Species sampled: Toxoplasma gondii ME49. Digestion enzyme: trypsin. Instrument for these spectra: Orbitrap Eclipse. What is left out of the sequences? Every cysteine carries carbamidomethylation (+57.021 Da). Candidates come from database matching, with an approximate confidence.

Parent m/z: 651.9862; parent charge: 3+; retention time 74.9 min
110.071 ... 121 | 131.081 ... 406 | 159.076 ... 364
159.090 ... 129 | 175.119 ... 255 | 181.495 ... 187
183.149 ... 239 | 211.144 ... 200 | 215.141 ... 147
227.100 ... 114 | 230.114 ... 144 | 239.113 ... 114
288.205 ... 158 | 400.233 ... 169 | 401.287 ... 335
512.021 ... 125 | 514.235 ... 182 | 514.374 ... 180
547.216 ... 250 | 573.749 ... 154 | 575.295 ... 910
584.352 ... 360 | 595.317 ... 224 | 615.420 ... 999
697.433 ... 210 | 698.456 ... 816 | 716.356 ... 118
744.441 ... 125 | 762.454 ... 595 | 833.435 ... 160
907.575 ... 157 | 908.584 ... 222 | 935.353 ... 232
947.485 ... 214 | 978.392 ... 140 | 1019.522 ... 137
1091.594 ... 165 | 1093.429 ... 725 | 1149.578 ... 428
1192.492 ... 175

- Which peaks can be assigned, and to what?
  110.071 → immonium H
131.081 → a2
159.076 → b2
175.119 → y1
215.141 → int TL
230.114 → b3
239.113 → int HT
288.205 → y2
401.287 → y3
514.235 → b5
514.374 → y4
547.216 → b10²⁺
615.420 → y5
698.456 → y6-CH4SO
744.441 → y6-H2O
762.454 → y6
978.392 → b9
1091.594 → y9
1093.429 → b10
1192.492 → b11

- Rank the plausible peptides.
  SAAFHTTM[Oxidation]DDVM[Oxidation]TLLLR
Chance of being right: 0.99
Likely co-fragmented peptide: AAGCPDEDASAPLLALPQR (3+), giving y3 400.233, y5 584.352, y6 697.433, y8 907.575